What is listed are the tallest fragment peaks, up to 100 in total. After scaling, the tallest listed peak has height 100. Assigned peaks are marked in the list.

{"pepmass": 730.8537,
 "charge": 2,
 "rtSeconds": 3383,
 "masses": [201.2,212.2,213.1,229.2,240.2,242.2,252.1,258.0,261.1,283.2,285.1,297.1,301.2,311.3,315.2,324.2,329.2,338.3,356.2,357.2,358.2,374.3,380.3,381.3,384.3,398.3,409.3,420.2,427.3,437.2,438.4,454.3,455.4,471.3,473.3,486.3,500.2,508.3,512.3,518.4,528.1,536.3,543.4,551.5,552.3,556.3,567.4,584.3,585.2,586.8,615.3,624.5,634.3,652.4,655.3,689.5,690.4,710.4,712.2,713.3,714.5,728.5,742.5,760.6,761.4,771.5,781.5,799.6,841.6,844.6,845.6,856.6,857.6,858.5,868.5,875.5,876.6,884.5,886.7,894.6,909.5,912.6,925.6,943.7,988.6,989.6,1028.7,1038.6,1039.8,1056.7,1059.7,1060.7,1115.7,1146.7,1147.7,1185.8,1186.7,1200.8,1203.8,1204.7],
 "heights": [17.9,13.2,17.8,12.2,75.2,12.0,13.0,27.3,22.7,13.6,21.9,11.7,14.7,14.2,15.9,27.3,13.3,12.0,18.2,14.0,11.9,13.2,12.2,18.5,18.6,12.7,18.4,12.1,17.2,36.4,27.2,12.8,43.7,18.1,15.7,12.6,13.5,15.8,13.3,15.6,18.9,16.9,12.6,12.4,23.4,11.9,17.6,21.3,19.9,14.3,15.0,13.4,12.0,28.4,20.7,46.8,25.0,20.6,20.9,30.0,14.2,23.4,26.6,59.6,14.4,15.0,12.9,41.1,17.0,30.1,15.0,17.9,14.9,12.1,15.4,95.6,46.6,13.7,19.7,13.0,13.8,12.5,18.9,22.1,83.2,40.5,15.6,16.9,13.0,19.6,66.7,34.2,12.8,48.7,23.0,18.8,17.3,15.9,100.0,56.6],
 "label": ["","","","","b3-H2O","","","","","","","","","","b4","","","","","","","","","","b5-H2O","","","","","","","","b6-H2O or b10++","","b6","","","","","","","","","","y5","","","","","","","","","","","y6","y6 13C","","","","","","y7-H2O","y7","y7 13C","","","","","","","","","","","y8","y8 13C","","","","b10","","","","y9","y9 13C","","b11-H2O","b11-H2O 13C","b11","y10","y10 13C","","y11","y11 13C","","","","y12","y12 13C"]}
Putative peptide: GSLGSAIDAHFGSLE [0.99]
Chemical formula: C63H97N17O23
Explained intensity: 44%
Backbone bonds with an ion: 9 of 14
Peptide ends: one end was not made by the enzyme
Order not fixed by the main ion series: G1-L3, G12-E15

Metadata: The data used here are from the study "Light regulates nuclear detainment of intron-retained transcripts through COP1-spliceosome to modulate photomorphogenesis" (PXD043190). Sample source (organism): Arabidopsis thaliana. Sample details: genotype: DCS4 overexpression (Flag tag); treatment: immunoprecipitation bait DCS4 (Flag tag). Digestion protease: trypsin. Setup: Orbitrap Fusion, HCD. The fragment scans are low resolution (about ±0.5 m/z).